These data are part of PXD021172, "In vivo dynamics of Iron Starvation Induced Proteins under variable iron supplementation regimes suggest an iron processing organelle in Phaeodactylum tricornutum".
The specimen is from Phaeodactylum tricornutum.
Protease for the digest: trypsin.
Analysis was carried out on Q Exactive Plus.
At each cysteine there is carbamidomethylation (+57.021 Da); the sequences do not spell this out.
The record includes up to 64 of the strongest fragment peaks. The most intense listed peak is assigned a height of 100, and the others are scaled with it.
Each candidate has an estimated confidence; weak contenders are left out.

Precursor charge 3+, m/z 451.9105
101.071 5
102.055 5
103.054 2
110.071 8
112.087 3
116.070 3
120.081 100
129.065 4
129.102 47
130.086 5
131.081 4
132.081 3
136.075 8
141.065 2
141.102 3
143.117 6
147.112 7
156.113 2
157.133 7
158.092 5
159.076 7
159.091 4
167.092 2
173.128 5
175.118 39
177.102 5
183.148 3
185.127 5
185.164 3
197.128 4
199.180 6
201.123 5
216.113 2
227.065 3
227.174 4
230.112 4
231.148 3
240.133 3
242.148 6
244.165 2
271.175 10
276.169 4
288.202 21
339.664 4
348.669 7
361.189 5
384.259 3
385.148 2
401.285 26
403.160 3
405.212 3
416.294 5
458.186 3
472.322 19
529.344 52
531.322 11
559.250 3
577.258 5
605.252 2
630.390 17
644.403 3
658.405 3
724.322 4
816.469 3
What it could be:
1. FKEDGFTGALLR, almost certain
Modified residues: none
Monoisotopic mass: 1352.7089 Da
Precursor error: +0.6 ppm
Matched intensity: 67%
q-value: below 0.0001
Protein match: HpcH/HpaI aldolase/citrate lyase domain-containing protein (PHATRDRAFT_47363, B7G336)
Location: 251-262
Protein's organism: Phaeodactylum tricornutum
Observed mass: 1352.710 Da
Residues the ladder does not order: F1-K2, D4-G5
Annotation:
101.071 5 int. GA-CO
102.055 5 immonium E
103.054 2 ?
110.071 8 ?
112.087 3 immonium R-NH3
116.070 3 ?
120.081 100 immonium F
129.065 4 int. GA
129.102 47 ?
130.086 5 ?
131.081 4 int. TG-CO
132.081 3 ?
136.075 8 ?
141.065 2 int. TG-H2O
141.102 3 ?
143.117 6 ?
147.112 7 ?
156.113 2 ?
157.133 7 int. AL-CO
158.092 5 y(1)-NH3
159.076 7 int. TG
159.091 4 ?
167.092 2 ?
173.128 5 ?
175.118 39 y(1)
177.102 5 ?
183.148 3 ?
185.127 5 int. AL
185.164 3 ?
197.128 4 ?
199.180 6 int. LL-CO
201.123 5 ?
216.113 2 ?
227.065 3 ?
227.174 4 int. LL
230.112 4 int. TGA
231.148 3 ?
240.133 3 ?
242.148 6 int. GAL
244.165 2 ?
271.175 10 y(2)-NH3
276.169 4 b(2)
288.202 21 y(2)
339.664 4 ?
348.669 7 ?
361.189 5 ?
384.259 3 y(3)-NH3
385.148 2 ?
401.285 26 y(3)
403.160 3 ?
405.212 3 b(3)
416.294 5 ?
458.186 3 ?
472.322 19 y(4)
529.344 52 y(5)
531.322 11 ?
559.250 3 b(5)-H2O
577.258 5 b(5)
605.252 2 ?
630.390 17 y(6)
644.403 3 ?
658.405 3 ?
724.322 4 b(6)
816.469 3 y(8)-H2O